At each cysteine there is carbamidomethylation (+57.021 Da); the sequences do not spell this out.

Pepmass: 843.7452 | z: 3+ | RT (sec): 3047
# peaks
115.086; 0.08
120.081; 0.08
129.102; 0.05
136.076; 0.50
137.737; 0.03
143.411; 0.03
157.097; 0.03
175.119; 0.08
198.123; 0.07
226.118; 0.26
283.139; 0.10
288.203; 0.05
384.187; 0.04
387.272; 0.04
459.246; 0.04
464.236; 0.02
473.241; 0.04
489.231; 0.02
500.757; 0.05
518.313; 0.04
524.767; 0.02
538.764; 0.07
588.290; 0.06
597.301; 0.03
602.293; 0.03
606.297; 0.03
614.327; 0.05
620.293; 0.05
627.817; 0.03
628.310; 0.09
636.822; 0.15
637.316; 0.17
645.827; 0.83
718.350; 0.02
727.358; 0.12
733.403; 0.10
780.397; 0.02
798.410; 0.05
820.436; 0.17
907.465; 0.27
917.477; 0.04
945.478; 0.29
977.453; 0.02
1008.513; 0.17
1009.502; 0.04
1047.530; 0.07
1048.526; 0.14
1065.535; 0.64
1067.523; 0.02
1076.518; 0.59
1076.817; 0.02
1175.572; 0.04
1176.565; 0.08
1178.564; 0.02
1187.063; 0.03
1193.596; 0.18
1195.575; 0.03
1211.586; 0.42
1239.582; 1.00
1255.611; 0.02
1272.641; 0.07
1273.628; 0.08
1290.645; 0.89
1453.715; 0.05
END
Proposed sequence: GVAERTPSFMYPQGTSSSQMVLR (prob. 99%)
Formula: C108H173N31O35S2
Mass error: -0.6 ppm
Intensity explained: 92%
Backbone bonds with an ion: 16 of 22
Protein match: Neurofascin (Nfasc, Q810U3)
Location: 238-260
Taxon: Mus musculus
Precursor neutral mass: 2528.214 Da
Order not shown by the fragments: G1-V2, A3-T6, P7-S8, S18-Q19
Ions assigned: b11 = 1239.582, y12 = 1290.645, y12 2+ = 645.827, y10 = 1065.535, b10 = 1076.518, Y immonium = 136.076, a11 = 1211.586, b9 = 945.478, y8 = 907.465, internal-PQ = 226.118, y11 = 1193.596, y9 = 1008.513, y12-NH3 2+ = 637.316, y7 = 820.436, y12-H2O 2+ = 636.822, a10 = 1048.526, y13 2+ = 727.358, y6 = 733.403, internal-PQG = 283.139, F immonium = 120.081, y12-NH3 = 1273.628, y1 = 175.119, y11-NH3 = 1176.565, y12-H2O = 1272.641, internal-PQ-CO = 198.123, y10-H2O = 1047.530, b10 2+ = 538.764, y11-H2O 2+ = 588.290, b8 = 798.410, a2 = 129.102, b11 2+ = 620.293, y13 = 1453.715, y2 = 288.203, b6 = 614.327, b9 2+ = 473.241, internal-PQGT = 384.187, y4 = 518.313, y3 = 387.272, y11 2+ = 597.301, y21 2+ = 1187.063, b2 = 157.097, y13-H2O 2+ = 718.350, y21-NH3 2+ = 1178.564, b9-H2O 2+ = 464.236, b8-H2O = 780.397

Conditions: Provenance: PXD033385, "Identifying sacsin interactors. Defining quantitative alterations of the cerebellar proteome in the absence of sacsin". Species listed for the study: Homo sapiens and Mus musculus. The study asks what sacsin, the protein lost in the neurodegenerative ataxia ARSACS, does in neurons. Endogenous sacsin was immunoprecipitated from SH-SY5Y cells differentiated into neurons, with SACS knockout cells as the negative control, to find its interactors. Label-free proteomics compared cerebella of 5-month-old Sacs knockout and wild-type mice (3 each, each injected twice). The sample: strain: C57BL/6; material: cerebellum; genotype: wild type; extract: whole tissue lysate (8 M urea); method: Orbitrap Exploris 480. Proteolytic enzyme: trypsin. The peptide ions were fragmented by HCD.